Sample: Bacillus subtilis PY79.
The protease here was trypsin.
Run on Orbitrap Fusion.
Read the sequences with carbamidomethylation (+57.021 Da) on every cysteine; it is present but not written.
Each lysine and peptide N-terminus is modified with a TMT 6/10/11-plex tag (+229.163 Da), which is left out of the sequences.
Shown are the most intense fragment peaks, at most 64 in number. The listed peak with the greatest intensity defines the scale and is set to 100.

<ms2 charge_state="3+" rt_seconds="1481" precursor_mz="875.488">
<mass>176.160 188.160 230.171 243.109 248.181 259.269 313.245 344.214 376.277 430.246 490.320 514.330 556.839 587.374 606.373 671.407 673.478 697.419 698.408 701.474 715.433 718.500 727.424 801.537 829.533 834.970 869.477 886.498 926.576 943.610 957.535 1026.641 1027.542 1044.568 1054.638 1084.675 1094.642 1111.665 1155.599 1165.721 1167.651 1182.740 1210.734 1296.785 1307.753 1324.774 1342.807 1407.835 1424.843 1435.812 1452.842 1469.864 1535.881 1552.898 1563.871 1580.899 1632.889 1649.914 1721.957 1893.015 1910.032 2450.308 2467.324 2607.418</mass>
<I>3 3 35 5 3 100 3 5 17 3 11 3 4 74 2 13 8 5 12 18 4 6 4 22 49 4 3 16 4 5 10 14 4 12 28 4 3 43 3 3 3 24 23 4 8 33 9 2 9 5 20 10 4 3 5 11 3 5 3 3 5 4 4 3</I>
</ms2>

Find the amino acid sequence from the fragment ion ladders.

Precursor neutral mass is 2623.442 Da (m/z 875.488, charge state 3+).

Starting from water plus a proton (19.018), the y series reads from the C-terminus:
y1 376.277: +357.259 = K(+229.16)
y2 490.320: +114.043 = N
y3 587.374: +97.054 = P
y4 715.433: +128.059 = Q
y6 886.498: +171.065 = maybe G + N; order not shown
y7 957.535: +71.037 = A
y8 1044.568: +87.033 = S
Between the last y ion and the whole peptide (MH+): 1579.88 = a gap (residues unknown)

b ladder (N-terminus first), start = proton (1.007):
b1 344.214: +343.207 = N with the terminal +229.16
b2 701.474: +357.260 = K(+229.16)
b3 829.533: +128.059 = Q
b5 1054.638: +225.105 = maybe P + Q; order not shown
b6 1111.665: +57.027 = G
b7 1210.734: +99.069 = V
b8 1324.774: +114.040 = N
b9 1452.842: +128.068 = Q
b10 1580.899: +128.057 = Q
b(n) 1910.032: +329.133 = a gap (residues unknown)

From these steps alone: NKQ<gap 225.105>GVNQQSA<gap 171.065>QPNK.

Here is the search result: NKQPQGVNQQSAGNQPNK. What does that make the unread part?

PQ accounts for the 225.105 gap (calc. 225.111).
GN accounts for the 171.065 gap (calc. 171.064).
Its calculated mass is 2623.440 Da, and the precursor gives 2623.442.

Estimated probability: 0.99
Identified fragments: 230.171: intact tag; 243.109: internal NQ; 344.214: b1; 376.277: y1; 490.320: y2; 587.374: y3; 673.478: a2; 697.419: y4-H2O; 698.408: y4-NH3; 701.474: b2; 715.433: y4; 801.537: a3; 829.533: b3; 886.498: y6; 957.535: y7; 1027.542: y8-NH3; 1044.568: y8; 1054.638: b5; 1094.642: b6-NH3; 1111.665: b6; 1155.599: y9-NH3; 1182.740: a7; 1210.734: b7; 1296.785: a8; 1307.753: b8-NH3; 1324.774: b8; 1424.843: a9; 1435.812: b9-NH3; 1452.842: b9; 1552.898: a10; 1563.871: b10-NH3; 1580.899: b10; 1649.914: b11-H2O; 1893.015: b14-NH3; 1910.032: b14